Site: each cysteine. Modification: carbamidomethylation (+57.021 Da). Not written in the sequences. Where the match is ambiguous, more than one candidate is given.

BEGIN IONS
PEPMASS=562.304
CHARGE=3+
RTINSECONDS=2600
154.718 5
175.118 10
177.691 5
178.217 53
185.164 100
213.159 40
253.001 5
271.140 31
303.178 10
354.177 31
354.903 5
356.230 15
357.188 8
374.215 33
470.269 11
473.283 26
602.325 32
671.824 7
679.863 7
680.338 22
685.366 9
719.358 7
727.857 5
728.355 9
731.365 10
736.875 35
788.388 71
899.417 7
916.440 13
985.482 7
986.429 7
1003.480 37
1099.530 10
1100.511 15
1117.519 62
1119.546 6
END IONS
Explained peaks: 175.118 y1, 303.178 y2, 374.215 y3, 473.283 y4, 602.325 y5, 731.365 y6, 788.388 y7, 916.440 y8, 1003.480 y9, 1117.519 y10, 680.338 y11^2, 736.875 y12^2, 213.159 b2, 357.188 y3-17, 899.417 y8-17, 671.824 y11-17^2, 728.355 y12-17^2, 185.164 a2, 356.230 LK[GG] internal, 470.269 LK[GG]N internal
Putative peptide: VILK[GG]NSQGEEVAQR
Estimated confidence: confident
Other contenders: -
Modifications: a diglycine remnant of ubiquitin on K4
Calculated monoisotopic mass: 1683.8904 Da
Source protein: Lamin-B1 (LMNB1, P20700)
Position in protein: 529-542

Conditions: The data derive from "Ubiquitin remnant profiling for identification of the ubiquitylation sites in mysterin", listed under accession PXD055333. The sample was prepared from Homo sapiens. Experimental condition: strain: HEK293T; material: cells; genotype: mysterin RZ finger mutant (H4509A) overexpression; extract: K-ε-GG ubiquitin remnant peptide enrichment. The protease used was trypsin. Instrument used: Orbitrap Fusion Lumos. Fragmentation used: HCD.